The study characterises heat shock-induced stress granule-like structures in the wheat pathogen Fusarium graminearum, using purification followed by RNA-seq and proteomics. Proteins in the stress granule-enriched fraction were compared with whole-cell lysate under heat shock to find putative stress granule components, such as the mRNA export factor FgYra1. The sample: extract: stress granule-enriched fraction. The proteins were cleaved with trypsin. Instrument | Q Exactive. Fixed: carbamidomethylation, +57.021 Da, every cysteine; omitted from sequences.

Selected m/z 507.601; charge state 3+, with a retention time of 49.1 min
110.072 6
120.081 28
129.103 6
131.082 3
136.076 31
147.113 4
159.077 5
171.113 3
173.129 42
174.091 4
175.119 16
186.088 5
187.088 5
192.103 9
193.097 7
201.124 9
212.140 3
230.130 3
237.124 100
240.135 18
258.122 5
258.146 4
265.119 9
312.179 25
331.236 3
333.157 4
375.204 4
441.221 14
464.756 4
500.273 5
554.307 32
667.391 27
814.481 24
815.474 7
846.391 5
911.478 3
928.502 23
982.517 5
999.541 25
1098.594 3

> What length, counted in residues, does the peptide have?
Residues: 13.

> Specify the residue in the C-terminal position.
It is arginine (R).

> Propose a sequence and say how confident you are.
TYGTVANFLLEHR (prob. 99%)

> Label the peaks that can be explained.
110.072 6 Imm-H
120.081 28 Imm-F
129.103 6 ?
131.082 3 int. GT-28
136.076 31 Imm-Y
147.113 4 ?
159.077 5 int. GT
171.113 3 int. VA
173.129 42 int. TV-28
174.091 4 ?
175.119 16 y1
186.088 5 int. AN
187.088 5 ?
192.103 9 ?
193.097 7 ?
201.124 9 int. TV
212.140 3 ?
230.130 3 ?
237.124 100 a2
240.135 18 int. GTV-18
258.122 5 ?
258.146 4 int. GTV
265.119 9 b2
312.179 25 y2
331.236 3 ?
333.157 4 int. ANF
375.204 4 int. NFL
441.221 14 y3
464.756 4 y7^2+
500.273 5 y8^2+
554.307 32 y4
667.391 27 y5
814.481 24 ?
815.474 7 ?
846.391 5 ?
911.478 3 y7-17
928.502 23 y7
982.517 5 y8-17
999.541 25 y8
1098.594 3 ?

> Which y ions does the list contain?
y1, y2, y3, y4, y5, y7 and y8.